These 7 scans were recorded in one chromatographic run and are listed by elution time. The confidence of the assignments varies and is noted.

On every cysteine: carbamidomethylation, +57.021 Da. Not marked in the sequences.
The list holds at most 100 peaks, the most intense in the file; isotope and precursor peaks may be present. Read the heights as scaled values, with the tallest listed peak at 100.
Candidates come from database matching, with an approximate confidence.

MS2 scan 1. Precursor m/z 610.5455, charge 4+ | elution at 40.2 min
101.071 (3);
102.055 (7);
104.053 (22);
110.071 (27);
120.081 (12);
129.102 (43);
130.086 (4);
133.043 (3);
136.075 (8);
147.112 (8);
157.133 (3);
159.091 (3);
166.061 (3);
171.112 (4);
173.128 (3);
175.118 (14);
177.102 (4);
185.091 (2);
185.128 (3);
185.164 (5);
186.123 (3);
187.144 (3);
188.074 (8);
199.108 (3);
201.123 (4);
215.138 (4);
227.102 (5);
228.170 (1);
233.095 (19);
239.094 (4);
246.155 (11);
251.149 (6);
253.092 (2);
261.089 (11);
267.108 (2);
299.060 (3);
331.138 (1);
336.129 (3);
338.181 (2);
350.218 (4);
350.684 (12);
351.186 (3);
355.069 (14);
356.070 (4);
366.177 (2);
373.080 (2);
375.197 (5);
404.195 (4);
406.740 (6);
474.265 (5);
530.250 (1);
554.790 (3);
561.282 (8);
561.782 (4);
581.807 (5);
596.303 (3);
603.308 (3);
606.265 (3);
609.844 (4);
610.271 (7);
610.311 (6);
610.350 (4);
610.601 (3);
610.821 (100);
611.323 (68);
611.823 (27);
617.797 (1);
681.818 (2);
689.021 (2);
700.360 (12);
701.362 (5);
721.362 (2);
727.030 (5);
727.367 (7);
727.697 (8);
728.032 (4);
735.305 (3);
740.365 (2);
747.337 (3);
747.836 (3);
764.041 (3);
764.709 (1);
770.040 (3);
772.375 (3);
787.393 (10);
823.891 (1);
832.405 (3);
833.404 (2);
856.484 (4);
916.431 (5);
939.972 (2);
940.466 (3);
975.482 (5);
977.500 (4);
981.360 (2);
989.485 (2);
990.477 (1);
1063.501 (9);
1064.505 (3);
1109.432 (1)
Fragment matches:
imm(M) 104.053
a2 233.095
y1 175.118
y6 700.360
y6^2 350.684
imm(F) 120.081
b2 261.089
y7 787.393
y9 1063.501
y20^3+2i 727.697
y20^3+i 727.367
imm(E) 102.055
y3 375.197
y20^3 727.030
y6+i 701.362
y4 474.265
y8 916.431
y20^3+3i 728.032
y5 603.308
y6^2+i 351.186
y9+i 1064.505
y10^2 596.303
imm(C(cam)) 133.043
y15^2 832.405
y17^2+i 940.466
y21^3 770.040
y17^2 939.972
y15-NH3^2 823.891
Call: MEN[+0.9840]GKSKGCGVVKFESPEVAER
Reliability: very high, 99%
Calculated monoisotopic mass: 2438.1570 Da; Taxon: Homo sapiens

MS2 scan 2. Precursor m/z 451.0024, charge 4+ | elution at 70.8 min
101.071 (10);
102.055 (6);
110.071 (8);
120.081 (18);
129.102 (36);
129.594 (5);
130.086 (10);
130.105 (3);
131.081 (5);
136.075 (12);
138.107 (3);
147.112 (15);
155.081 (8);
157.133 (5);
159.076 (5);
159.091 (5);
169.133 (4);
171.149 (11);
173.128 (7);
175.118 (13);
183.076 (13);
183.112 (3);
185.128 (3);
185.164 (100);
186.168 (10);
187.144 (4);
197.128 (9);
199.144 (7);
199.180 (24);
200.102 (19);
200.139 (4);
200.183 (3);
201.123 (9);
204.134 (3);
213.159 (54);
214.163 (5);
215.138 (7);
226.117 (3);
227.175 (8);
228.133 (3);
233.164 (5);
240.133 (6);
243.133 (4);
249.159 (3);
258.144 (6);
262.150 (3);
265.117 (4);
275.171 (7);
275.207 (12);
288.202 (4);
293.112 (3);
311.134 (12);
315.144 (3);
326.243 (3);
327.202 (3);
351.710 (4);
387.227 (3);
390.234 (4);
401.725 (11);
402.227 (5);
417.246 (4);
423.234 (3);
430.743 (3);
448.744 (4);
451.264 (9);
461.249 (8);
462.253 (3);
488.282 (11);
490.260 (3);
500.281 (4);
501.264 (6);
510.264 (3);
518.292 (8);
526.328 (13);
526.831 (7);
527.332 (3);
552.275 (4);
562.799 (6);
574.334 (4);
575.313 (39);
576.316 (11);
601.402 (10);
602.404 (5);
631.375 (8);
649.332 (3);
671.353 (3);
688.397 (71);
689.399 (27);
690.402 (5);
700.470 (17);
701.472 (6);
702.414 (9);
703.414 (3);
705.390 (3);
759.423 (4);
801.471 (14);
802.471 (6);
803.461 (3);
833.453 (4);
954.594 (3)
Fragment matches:
y1-H2O 129.102
b2 200.102
y1 147.112
b2-NH3 183.076
b3-NH3 311.134
y2 275.207
a1 101.071
y1-NH3 130.086
y6 702.414
y4 518.292
y5 631.375
imm(E) 102.055
y4-NH3 501.264
y2-NH3^2 129.594
y3 390.234
y4-H2O 500.281
y6^2 351.710
b5-H2O 552.275
y6+i 703.414
y1-H2O+i 130.105
y8^2 430.743
y7^2 387.227
y2^2 138.107
b4-H2O 423.234
Call: QAQLEKELSAALQDKK at M+1
Reliability: high, 90%
Calculated monoisotopic mass: 1798.9789 Da; Taxon: Homo sapiens

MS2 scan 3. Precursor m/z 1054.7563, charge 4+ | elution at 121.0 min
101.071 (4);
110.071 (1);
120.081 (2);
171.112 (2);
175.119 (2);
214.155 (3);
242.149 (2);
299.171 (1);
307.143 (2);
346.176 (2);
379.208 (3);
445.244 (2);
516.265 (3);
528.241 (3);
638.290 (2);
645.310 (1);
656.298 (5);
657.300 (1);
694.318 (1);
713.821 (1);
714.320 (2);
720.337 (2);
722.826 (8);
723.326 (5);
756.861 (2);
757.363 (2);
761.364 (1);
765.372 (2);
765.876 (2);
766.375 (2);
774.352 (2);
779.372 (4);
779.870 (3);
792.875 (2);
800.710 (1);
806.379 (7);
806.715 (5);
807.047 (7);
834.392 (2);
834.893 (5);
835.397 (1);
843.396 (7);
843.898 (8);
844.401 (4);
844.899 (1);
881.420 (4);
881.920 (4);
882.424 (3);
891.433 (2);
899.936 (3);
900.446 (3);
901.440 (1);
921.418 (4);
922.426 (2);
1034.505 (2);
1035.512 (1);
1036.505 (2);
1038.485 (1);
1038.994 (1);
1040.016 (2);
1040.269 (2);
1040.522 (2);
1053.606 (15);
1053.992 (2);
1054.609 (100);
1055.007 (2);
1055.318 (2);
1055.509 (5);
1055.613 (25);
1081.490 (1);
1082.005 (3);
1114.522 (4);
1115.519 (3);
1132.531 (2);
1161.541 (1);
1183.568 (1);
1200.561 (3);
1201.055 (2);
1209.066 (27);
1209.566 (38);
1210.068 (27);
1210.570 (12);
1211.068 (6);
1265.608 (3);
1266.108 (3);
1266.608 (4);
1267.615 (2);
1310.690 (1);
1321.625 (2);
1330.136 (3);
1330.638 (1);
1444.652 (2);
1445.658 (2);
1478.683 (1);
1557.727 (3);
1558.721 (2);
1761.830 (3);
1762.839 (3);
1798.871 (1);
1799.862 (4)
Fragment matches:
y22^2+i 1209.566
y22^2 1209.066
y22^2+2i 1210.068
y22^2+3i 1210.570
b16^2+i 843.898
b14^2 722.826
b16^2 843.396
y22^3 806.379
y22^3+2i 807.047
b14^2+i 723.326
y22^3+i 806.715
b16-NH3^2 834.893
b16^2+2i 844.401
y7 921.418
y15^2 881.420
b15^2 779.372
y23^2+2i 1266.608
y15^2+i 881.920
b17+i 1799.862
imm(Q) 101.071
y22-NH3^2 1200.561
y4 516.265
y23^2 1265.608
y15+i 1762.839
y15 1761.830
b17^2 899.936
b15 1557.727
y23^2+i 1266.108
y3 379.208
internal IQ-CO 214.155
b15^2+i 779.870
internal PGTSGQ 528.241
y15^2+2i 882.424
y22-NH3^2+i 1201.055
b17-NH3^2 891.433
y7+i 922.426
y1 175.119
b16-H2O^2 834.392
b14-NH3^2 714.320
internal IQ 242.149
y8 1034.505
b3 346.176
a2 171.112
y6 774.352
b15+i 1558.721
b14 1444.652
b4 445.244
b14+i 1445.658
imm(F) 120.081
b17 1798.871
b16^2+3i 844.899
internal GIQ 299.171
b13^2 694.318
y5 645.310
b16-NH3^2+i 835.397
y12 1478.683
imm(H) 110.071
b14-H2O^2 713.821
y8+i 1035.512
Call: TPFVTHPGYDTGNGIQLPGTSGQQPSVGQQMIFEEHGFR at M+1
Reliability: high, 90%
Calculated monoisotopic mass: 4213.9916 Da; Taxon: Homo sapiens

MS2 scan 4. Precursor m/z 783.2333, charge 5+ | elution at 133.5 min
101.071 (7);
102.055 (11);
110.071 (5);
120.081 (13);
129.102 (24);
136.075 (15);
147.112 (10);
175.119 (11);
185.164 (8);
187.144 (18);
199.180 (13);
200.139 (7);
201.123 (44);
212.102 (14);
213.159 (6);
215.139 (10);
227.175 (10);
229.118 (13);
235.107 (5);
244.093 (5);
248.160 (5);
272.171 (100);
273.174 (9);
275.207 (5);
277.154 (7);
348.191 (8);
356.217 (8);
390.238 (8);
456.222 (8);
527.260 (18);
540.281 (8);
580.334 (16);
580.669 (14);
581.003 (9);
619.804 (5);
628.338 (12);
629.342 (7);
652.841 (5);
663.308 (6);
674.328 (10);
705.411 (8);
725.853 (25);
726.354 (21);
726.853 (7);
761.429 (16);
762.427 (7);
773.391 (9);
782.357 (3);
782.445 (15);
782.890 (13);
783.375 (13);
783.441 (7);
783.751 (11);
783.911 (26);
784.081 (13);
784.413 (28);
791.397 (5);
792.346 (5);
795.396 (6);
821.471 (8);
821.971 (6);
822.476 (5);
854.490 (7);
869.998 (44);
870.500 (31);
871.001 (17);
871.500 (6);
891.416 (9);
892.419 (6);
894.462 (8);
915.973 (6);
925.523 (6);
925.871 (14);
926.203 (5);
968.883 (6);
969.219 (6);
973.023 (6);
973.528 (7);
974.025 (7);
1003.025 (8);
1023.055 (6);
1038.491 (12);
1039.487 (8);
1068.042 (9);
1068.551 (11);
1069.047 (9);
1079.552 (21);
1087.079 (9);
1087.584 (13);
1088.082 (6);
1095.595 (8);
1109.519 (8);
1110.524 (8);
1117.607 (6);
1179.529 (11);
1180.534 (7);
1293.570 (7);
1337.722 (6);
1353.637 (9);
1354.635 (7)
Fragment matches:
y15^2 869.998
a2 201.123
y15^2+i 870.500
y1-H2O 129.102
y15^2+2i 871.001
y15^3 580.334
y15^3+i 580.669
b2 229.118
b19^2+i 1087.584
imm(E) 102.055
y1 147.112
y15^3+2i 581.003
b19^2 1087.079
y14^2 821.471
b8 894.462
internal ELI 356.217
b17^2+2i 974.025
b17^2+i 973.528
imm(Q) 101.071
b7 795.396
b19^2+2i 1088.082
y14^2+i 821.971
b17^2 973.023
y15^2+3i 871.500
y2 275.207
b11^2 619.804
y14^2+2i 822.476
Call: DLPRPSEVNETILRPLNVEPPLTDLQKSEELIKK at M+1
Reliability: moderate, 80%
Alternative assignments: DLPRPSEVNETILRPLN[+0.9840]VEPPLTDLQKSEELIKK (very low, 10%)
The 1 Da shift has two readings: isotope or deamidation.
Taxon: Homo sapiens

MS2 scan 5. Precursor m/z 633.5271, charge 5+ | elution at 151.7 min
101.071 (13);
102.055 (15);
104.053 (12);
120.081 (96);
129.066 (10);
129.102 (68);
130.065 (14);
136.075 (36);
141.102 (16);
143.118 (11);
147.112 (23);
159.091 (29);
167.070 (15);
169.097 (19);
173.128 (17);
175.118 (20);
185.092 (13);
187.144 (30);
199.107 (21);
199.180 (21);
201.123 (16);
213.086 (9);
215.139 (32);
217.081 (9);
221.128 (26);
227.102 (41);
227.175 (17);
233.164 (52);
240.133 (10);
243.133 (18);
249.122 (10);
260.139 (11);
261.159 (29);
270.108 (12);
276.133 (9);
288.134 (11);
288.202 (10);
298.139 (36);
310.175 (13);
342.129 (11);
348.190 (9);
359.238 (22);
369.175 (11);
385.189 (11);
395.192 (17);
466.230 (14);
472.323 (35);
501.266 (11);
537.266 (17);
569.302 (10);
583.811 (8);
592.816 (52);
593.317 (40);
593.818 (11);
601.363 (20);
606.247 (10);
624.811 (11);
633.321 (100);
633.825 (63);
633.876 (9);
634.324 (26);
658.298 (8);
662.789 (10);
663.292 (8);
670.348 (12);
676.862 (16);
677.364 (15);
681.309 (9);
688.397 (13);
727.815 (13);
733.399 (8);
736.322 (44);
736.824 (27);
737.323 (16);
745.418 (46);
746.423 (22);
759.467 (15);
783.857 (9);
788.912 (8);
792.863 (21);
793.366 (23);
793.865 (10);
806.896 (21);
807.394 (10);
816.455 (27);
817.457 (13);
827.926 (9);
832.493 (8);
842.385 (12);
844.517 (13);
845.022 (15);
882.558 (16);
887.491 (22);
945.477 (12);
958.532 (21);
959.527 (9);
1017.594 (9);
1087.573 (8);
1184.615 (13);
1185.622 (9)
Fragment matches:
precursor^5 633.321
imm(F) 120.081
a2 233.164
y12^2 592.816
y7 745.418
b12^2 736.322
y12^2+i 593.317
internal APE 298.139
y4 472.323
b2 261.159
imm(W) 159.091
b12^2+i 736.824
y8 816.455
b13^2+i 793.366
y9 887.491
y3 359.238
y7+i 746.423
b13^2 792.863
y10 958.532
y5 601.363
y1 175.118
internal PAPEAA 537.266
internal PAPE 395.192
b12^2+2i 737.323
y14^2 676.862
imm(E) 102.055
y14^2+i 677.364
internal PAPEA 466.230
b12-NH3^2 727.815
imm(Q) 101.071
y6 688.397
y12 1184.615
y8+i 817.457
b16-H2O^2 945.477
internal APEA 369.175
y12^2+2i 593.818
b13^2+2i 793.865
y2 288.202
y12+i 1185.622
b3 348.190
b13-H2O^2 783.857
y15^2 733.399
y12-H2O^2 583.811
y11 1087.573
Call: FLSPEQHACSWQLLLPAPEAAAGSELALR at M+1
Reliability: high, 90%
Calculated monoisotopic mass: 3161.5968 Da; Taxon: Homo sapiens

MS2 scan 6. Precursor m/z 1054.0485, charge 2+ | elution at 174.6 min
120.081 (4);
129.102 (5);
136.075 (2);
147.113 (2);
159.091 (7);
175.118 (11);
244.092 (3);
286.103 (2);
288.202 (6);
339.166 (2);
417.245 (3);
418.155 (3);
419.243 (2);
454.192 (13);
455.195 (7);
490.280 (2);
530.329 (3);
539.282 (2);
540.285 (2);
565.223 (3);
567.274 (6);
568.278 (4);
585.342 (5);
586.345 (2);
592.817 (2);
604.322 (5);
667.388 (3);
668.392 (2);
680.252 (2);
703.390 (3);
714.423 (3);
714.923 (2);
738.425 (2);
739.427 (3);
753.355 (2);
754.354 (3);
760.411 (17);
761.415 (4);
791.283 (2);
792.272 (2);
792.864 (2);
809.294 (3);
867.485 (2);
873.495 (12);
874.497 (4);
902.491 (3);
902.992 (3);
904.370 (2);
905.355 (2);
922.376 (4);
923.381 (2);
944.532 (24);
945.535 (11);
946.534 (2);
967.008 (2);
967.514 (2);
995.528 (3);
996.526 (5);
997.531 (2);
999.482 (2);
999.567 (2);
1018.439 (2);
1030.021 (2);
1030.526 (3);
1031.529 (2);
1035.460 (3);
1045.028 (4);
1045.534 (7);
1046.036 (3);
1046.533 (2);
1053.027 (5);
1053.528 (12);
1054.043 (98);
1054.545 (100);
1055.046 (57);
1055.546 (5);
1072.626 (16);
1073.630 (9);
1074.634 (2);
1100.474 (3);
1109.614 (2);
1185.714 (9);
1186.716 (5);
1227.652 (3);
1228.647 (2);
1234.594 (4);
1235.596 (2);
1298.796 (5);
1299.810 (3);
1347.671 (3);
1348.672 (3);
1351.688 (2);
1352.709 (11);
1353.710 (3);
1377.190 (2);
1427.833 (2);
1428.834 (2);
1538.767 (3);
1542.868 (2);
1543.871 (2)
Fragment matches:
precursor^2+i 1054.545
precursor^2 1054.043
precursor^2+2i 1055.046
y9 944.532
y7 760.411
y10 1072.626
y8 873.495
y1 175.118
y9+i 945.535
y10+i 1073.630
y11 1185.714
precursor-NH3^2 1045.534
y2 288.202
y11+i 1186.716
y5 604.322
y12 1298.796
precursor^2+3i 1055.546
y8+i 874.497
b8 922.376
b11 1234.594
imm(F) 120.081
y7+i 761.415
y12+i 1299.810
precursor-NH3^2+i 1046.036
b7 809.294
y16^2 902.491
y13^2 714.423
b5 565.223
y16^2+i 902.992
b12 1347.671
b9 1035.460
y6 703.390
internal EN 244.092
b12+i 1348.672
b4 418.155
b11+i 1235.596
y10+2i 1074.634
y14 1542.868
b7-NH3 792.272
b8-H2O 904.370
y9+2i 946.534
y13 1427.833
y17^2 967.008
y14+i 1543.871
y17^2+i 967.514
y4 490.280
b8-NH3 905.355
b6 680.252
b7-H2O 791.283
y3 419.243
precursor-NH3^2+2i 1046.533
b8+i 923.381
b9-NH3 1018.439
y13+i 1428.834
y13^2+i 714.923
b3-H2O 286.103
Call: SSENFDELLKALGVNAMLR
Reliability: very high, 99%
Calculated monoisotopic mass: 2106.0779 Da; Taxon: Homo sapiens

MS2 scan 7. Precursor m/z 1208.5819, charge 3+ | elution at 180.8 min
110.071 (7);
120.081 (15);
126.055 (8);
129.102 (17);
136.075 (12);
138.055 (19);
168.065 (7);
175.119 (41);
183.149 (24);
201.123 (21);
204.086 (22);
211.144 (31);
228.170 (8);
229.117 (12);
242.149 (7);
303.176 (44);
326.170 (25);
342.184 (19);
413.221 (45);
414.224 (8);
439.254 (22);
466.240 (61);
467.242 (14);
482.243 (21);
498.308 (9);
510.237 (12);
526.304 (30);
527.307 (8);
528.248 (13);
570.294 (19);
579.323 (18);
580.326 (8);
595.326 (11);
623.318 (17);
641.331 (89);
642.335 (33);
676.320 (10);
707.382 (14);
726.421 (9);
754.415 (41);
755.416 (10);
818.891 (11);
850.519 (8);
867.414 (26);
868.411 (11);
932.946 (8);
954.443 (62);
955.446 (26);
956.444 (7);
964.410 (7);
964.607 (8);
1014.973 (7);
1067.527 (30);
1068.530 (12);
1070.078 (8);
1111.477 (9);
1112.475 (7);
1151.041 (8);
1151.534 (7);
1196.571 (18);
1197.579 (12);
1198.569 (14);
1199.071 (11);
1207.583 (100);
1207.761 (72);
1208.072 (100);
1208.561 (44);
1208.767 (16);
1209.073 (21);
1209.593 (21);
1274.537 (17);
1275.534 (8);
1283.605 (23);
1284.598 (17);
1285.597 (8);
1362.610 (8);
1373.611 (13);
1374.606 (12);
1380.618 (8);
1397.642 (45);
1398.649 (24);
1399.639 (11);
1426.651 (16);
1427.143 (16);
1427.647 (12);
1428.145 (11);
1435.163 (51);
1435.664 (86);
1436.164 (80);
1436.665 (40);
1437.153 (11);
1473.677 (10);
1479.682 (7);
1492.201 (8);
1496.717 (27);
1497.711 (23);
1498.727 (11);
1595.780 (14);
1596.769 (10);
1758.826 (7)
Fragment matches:
b6 641.331
y23^2+i 1435.664
y23^2+2i 1436.164
y7 954.443
y3 466.240
y23^2 1435.163
internal PLMA 413.221
y11 1397.642
y2 303.176
y1 175.119
b7 754.415
y23^2+3i 1436.665
b6+i 642.335
internal LP 211.144
internal PLMAL 526.304
y8 1067.527
y12 1496.717
y7+i 955.446
y6 867.414
b3 326.170
internal LP-CO 183.149
y11+i 1398.649
y12+i 1497.711
y10 1283.605
b4 439.254
a2 201.123
b5 570.294
internal PLM 342.184
y4 579.323
y9 1196.571
y10+i 1284.598
y23-NH3^2+i 1427.143
y23-NH3^2 1426.651
imm(F) 120.081
y3+i 467.242
y13 1595.780
y5 707.382
b2 229.117
y9+i 1197.579
y23-NH3^2+2i 1427.647
y8+i 1068.530
imm(Y) 136.075
y12+2i 1498.727
y23-NH3^2+3i 1428.145
y6+i 868.411
b7+i 755.416
internal PPCHAL 676.320
a7 726.421
internal PLMA+i 414.224
internal PLMAL+i 527.307
b16^2 932.946
y4+i 580.326
y11-NH3 1380.618
y10+2i 1285.597
internal QL 242.149
y7+2i 956.444
imm(H) 110.071
y12-NH3 1479.682
Call: DLPLMALPPCHALCQFYVVNSELSCQLYQR at M+1
Reliability: high, 90%
Calculated monoisotopic mass: 3621.7241 Da; Taxon: Homo sapiens

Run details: The sample derives from Homo sapiens. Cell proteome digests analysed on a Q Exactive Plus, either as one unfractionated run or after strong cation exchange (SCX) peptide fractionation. Recorded for this sample: method: strong cation exchange fractionation; extract: strong cation exchange peptide fraction; fraction: SCX fraction X. Protease: trypsin. MS2 fragmentation method: HCD.